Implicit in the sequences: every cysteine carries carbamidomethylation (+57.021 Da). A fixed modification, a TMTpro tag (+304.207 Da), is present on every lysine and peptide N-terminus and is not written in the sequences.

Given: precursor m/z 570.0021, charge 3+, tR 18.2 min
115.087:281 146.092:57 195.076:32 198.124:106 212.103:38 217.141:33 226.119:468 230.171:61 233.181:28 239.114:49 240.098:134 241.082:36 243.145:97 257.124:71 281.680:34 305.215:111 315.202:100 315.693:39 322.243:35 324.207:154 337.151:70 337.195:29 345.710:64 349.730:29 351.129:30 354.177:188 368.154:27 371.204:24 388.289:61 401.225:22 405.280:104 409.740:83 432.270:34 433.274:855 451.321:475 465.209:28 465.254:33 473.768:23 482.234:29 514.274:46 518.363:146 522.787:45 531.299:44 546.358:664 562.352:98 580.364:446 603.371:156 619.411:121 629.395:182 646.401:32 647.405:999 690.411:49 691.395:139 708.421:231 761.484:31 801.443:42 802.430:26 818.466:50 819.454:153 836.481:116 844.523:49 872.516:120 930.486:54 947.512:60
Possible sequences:
  QITPQQQEK 0.99
PTMs: only the fixed ones | Error: +1.9 ppm | Explained intensity: 76% | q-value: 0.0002 | Protein's organism: Homo sapiens | Observed mass: 1706.984 Da
Ions assigned: 198.124 internal PQ-28 | 226.119 internal PQ | 257.124 internal QQ | 281.680 y2-18(2+) | 305.215 tag ion | 345.710 y3-18(2+) | 354.177 internal PQQ | 405.280 a1 | 409.740 y4-18(2+) | 433.274 b1 | 451.321 y1 | 473.768 y5-18(2+) | 482.234 internal PQQQ | 518.363 a2 | 522.787 y6-17(2+) | 531.299 y6(2+) | 546.358 b2 | 562.352 y2-18 | 580.364 y2 | 619.411 a3 | 629.395 b3-18 | 647.405 b3 | 690.411 y3-18 | 691.395 y3-17 | 708.421 y3 | 818.466 y4-18 | 819.454 y4-17 | 836.481 y4 | 844.523 a5 | 872.516 b5 | 947.512 y5-17

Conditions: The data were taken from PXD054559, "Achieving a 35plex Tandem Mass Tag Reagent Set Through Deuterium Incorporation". The sample was prepared from Homo sapiens. Sample conditions: material: cells. The peptides result from digestion with trypsin. Fragmented by HCD.